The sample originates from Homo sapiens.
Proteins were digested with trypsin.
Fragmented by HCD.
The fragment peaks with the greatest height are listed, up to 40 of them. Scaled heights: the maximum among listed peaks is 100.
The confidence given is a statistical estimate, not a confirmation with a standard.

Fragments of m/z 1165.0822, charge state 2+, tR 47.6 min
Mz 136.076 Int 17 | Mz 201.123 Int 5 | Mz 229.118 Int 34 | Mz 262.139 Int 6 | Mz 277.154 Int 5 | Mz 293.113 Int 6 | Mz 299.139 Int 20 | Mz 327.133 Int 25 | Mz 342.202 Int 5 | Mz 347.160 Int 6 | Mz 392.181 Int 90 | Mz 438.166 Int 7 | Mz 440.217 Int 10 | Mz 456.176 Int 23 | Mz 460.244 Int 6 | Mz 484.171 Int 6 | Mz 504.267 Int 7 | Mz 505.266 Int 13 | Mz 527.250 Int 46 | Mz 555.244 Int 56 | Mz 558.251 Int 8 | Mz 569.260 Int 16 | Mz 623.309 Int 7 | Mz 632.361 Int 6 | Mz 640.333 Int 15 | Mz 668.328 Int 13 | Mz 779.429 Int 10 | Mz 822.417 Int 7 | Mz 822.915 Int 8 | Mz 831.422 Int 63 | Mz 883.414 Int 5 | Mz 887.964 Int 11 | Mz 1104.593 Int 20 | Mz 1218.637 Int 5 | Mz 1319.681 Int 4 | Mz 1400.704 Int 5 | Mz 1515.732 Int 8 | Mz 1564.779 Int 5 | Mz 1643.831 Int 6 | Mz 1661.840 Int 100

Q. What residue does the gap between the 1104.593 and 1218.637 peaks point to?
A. A gap of 114.044 fits asparagine (N), residue mass 114.043.

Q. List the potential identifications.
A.
* VEYYIPGSTTNPEVFKLEDK	99%

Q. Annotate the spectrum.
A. Imm-Y = 136.076; a2 = 201.123; b2 = 229.118; y2 = 262.139; YI internal = 277.154; EY internal = 293.113; YY-CO internal = 299.139; YY internal = 327.133; b3 = 392.181; EYY-H2O internal = 438.166; YYI internal = 440.217; EYY internal = 456.176; y4 = 504.267; a4 = 527.250; b4 = 555.244; PGSTTN internal = 558.251; EYYI internal = 569.260; y5 = 632.361; a5 = 640.333; b5 = 668.328; y6 = 779.429; y15-NH3^2 = 822.915; y15^2 = 831.422; y16^2 = 887.964; y9 = 1104.593; y10 = 1218.637; y11 = 1319.681; y14 = 1564.779; y15-H2O = 1643.831; y15 = 1661.840